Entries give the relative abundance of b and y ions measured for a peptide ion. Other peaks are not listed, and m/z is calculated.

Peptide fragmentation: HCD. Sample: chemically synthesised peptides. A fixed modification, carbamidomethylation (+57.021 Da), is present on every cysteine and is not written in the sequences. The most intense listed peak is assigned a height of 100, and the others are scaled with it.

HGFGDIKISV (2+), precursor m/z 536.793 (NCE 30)
118.086 18 y1
195.088 43 b2
205.118 48 y2
318.202 10 y3
342.156 14 b3
378.195 18 b7 2+
434.737 82 b8 2+
446.297 13 y4
478.253 36 b9 2+
514.204 54 b5
559.381 14 y5
627.289 100 b6
731.430 20 y7
755.383 64 b7
868.468 9 b8
878.498 10 y8
935.520 20 y9

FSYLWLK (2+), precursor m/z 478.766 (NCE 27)
147.113 14 y1
235.108 46 b2
260.197 12 y2
361.715 3 y5 2+
398.171 5 b3
446.276 27 y3
511.255 2 b4
559.360 27 y4
697.334 18 b5
722.424 94 y5
809.456 100 y6

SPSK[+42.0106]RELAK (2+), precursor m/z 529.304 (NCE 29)
147.113 81 y1
185.092 21 b2
218.150 45 y2
272.124 2 b3
331.234 16 y3
364.190 8 b6 2+
420.732 21 b7 2+
437.261 55 y7 2+
456.251 40 b8 2+
460.277 3 y4
485.788 96 y8 2+
598.331 8 b5
616.378 12 y5
727.373 31 b6
786.483 12 y6
840.457 47 b7
873.515 59 y7
911.495 100 b8

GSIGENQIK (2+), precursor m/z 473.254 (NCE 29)
145.061 4 b2
147.113 5 y1
258.145 1 b3
260.197 3 y2
315.166 1 b4
388.255 1 y3
401.227 10 y7 2+
502.298 8 y4
631.341 11 y5
688.362 100 y6
801.446 12 y7

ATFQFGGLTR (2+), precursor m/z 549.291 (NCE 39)
173.092 24 b2
175.119 26 y1
252.150 1 y5 2+
276.167 12 y2
320.160 2 b3
389.251 4 y3
446.272 12 y4
448.219 2 b4
503.294 79 y5
650.362 100 y6
778.421 39 y7
925.489 24 y8
1026.537 1 y9

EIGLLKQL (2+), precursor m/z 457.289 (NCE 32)
132.102 60 y1
243.134 73 b2
260.160 57 y2
300.155 17 b3
388.255 100 y3
413.239 10 b4
501.340 73 y4
614.424 7 y5
654.419 37 b6
671.445 87 y6
782.477 7 b7